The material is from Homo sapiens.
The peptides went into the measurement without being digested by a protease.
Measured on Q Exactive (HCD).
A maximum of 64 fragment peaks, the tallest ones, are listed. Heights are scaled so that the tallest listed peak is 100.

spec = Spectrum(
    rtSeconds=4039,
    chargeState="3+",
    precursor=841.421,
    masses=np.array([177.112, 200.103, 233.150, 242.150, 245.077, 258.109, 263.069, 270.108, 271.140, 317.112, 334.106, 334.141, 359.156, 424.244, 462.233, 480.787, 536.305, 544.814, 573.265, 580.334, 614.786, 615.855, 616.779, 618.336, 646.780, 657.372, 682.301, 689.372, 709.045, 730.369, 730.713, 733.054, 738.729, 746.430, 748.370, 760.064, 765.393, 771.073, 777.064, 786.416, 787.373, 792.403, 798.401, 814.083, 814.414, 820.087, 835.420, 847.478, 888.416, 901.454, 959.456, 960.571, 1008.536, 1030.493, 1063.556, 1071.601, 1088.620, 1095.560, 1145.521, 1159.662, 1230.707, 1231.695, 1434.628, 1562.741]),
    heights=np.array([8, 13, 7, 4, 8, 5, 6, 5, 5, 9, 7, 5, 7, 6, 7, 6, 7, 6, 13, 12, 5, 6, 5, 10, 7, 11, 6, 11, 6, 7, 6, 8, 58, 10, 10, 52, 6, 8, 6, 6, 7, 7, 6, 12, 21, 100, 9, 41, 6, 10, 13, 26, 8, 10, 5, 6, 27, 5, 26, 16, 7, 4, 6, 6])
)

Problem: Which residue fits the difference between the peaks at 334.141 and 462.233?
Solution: Measured gap 128.092 versus residue mass 128.095: a match to lysine (K).

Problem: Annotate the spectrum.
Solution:
ion	m/z
internal-AQ	200.10
internal-QI	242.15
b2+	245.08
internal-AAD	258.11
internal-DM(+15.99)	263.07
internal-AAQ	271.14
internal-ADM(+15.99)	334.11
y2+	334.14
internal-TAAD	359.16
y6++	424.24
y3+	462.23
y7++	480.79
y8-NH3++	536.31
y8++	544.81
b10++	573.27
y9++	580.33
y10++	615.86
y4+	618.34
b11++	646.78
y11-CH4SO++	657.37
b12++	682.30
y11++	689.37
y5+	746.43
y19+++	760.06
b6+	787.37
y20+++	798.40
prec-CH4SO+++	820.09
prec-H2O+++	835.42
y6+	847.48
b7+	888.42
b8+	959.46
y7+	960.57
b9+	1030.49
y8-NH3+	1071.60
y8+	1088.62
b10+	1145.52
y9+	1159.66
y10+	1230.71
b13+	1434.63

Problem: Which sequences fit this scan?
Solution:
1. EDLRSWTAADM(+15.99)AAQITKRKWE (99%)